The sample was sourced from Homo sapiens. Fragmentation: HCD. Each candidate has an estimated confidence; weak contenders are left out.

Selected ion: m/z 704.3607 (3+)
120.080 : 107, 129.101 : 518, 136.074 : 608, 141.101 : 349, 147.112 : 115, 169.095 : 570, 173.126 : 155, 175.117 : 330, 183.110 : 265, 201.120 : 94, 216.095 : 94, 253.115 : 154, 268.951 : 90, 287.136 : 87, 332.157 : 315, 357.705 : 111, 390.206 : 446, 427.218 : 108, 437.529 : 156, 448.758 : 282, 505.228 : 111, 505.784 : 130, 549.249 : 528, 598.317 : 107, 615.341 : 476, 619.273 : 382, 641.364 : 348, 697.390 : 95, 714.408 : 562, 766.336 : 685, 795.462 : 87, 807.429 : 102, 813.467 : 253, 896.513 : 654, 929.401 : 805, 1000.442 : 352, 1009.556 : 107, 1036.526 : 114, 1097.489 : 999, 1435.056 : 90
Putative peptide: KTVTNAVVTVPAYFNDSQR as its M+1 isotope, strong
Modified residues: none | Monoisotopic mass: 2109.0855 Da | Explained intensity: 81% | Protein match: Heat shock cognate 71 kDa protein (HSPA8, P11142) | Location: 137-155 | Taxon: Homo sapiens | Observed mass: 2110.060 Da (M+1 peak) | Residues the ladder does not order: K1-A6, T9-V10, S17-Q18
Ions assigned: imm(F) (120.08) | imm(Y) (136.07) | internal-PA-CO (141.10) | internal-PA (169.10) | internal-TV-CO (173.13) | y_1 (175.12) | internal-TV-H2O (183.11) | internal-TV (201.12) | internal-TN (216.10) | internal-PAY (332.16) | b_7++ (357.71) | y_3 (390.21) | b_9-H2O++ (448.76) | y_4 (505.23) | y_9++ (549.25) | b_6-NH3 (598.32) | b_6 (615.34) | y_5 (619.27) | b_7 (714.41) | y_6 (766.34) | b_8-H2O (795.46) | b_8 (813.47) | b_9-H2O (896.51) | y_7 (929.40) | y_8 (1000.44) | y_9 (1097.49)